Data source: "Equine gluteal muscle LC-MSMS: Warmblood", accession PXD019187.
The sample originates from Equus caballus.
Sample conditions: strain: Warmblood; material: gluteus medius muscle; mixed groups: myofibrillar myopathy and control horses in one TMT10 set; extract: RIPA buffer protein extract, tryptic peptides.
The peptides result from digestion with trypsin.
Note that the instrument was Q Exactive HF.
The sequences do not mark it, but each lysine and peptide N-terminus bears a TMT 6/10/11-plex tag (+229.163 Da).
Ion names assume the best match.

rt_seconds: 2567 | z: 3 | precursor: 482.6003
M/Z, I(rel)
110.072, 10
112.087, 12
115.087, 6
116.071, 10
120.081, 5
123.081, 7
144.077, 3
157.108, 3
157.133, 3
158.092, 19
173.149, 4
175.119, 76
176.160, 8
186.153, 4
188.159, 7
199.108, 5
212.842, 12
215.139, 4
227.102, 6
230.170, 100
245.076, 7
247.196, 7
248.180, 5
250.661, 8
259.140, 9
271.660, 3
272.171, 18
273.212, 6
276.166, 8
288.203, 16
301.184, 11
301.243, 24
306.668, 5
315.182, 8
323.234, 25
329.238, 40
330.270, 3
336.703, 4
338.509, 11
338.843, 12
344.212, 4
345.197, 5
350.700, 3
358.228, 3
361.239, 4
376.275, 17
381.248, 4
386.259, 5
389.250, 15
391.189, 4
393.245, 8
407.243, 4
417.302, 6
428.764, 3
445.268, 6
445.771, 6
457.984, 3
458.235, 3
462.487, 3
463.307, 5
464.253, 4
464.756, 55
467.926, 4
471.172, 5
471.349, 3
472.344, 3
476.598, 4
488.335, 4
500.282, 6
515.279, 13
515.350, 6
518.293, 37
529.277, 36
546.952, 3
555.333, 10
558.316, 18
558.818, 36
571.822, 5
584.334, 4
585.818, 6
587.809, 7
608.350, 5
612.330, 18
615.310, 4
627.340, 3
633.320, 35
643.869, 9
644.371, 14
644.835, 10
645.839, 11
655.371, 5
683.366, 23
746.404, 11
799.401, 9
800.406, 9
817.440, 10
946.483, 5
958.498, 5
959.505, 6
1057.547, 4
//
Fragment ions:
112.087	immonium R-NH3
157.108	y(1)-H2O
158.092	y(1)-NH3
175.119	y(1)
230.170	tag ion
250.661	b(2)(2+)
259.140	y(2)-NH3
276.166	y(2)
306.668	b(3)-NH3(2+)
315.182	b(3)(2+)
344.212	b(1)
350.700	b(4)(2+)
389.250	y(3)
407.243	b(5)(2+)
464.756	b(6)(2+)
476.598	precursor-H2O(3+)
500.282	y(4)-H2O
518.293	y(4)
529.277	b(7)(2+)
585.818	b(8)(2+)
612.330	b(3)-NH3
615.310	y(5)-H2O
627.340	b(9)-H2O(2+)
633.320	y(5)
683.366	b(4)-NH3
746.404	y(6)
817.440	y(7)
946.483	y(8)
1057.547	b(7)
Candidate sequences:
1. NREALDELTR, probability 0.99
Mods: only the fixed ones
Elemental formula: C57[13C]4H105N18[15N]O21
Intensity explained: 48%
Protein match: Dehydrogenase/reductase SDR family member 7B (DHRS7B, A0A9L0SWW1)
Position in protein: 188-197
Order not fixed by the main ion series: none